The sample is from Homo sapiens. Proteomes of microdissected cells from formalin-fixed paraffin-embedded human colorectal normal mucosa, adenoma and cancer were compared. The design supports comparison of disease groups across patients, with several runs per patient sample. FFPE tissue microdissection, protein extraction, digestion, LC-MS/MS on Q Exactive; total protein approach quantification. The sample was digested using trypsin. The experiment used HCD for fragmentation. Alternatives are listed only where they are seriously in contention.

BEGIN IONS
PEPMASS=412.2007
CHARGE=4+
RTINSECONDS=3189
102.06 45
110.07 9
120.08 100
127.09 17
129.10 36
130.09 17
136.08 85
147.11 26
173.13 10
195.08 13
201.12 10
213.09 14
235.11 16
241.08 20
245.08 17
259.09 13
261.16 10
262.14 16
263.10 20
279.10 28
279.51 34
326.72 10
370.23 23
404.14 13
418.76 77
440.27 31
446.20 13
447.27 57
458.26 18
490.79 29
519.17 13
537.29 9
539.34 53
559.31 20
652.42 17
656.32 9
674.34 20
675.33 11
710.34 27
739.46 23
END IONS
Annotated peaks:
m/z 136.08: Imm-Y
m/z 418.76: y7^2
m/z 447.27: y8^2
m/z 539.34: y4
m/z 102.06: a1
m/z 129.10: y1-H2O
m/z 279.51: y7^3
m/z 440.27: y3
m/z 490.79: y9^2
m/z 279.10: internal YD
m/z 147.11: y1
m/z 739.46: y6
m/z 370.23: y6^2
m/z 241.08: b2-H2O
m/z 130.09: y1-NH3
m/z 652.42: y5
m/z 245.08: internal DE
m/z 404.14: b3-H2O
m/z 259.09: b2
m/z 519.17: b4-H2O
m/z 326.72: y5^2
m/z 201.12: internal SI
m/z 173.13: internal SI-CO
m/z 110.07: Imm-H
First choice: Q(deam)EYDESGPSIVHRK
ID confidence: very strong
PTMs: deamidation on Q1
Formula: C70H108N20O26
Mass error: -0.4 ppm
Intensity explained: 68%
Bond coverage: 9 of 13
Measured neutral mass: 1644.774 Da
Residues whose order the peaks leave open: Q1-E2, Y3-E5, H12-R13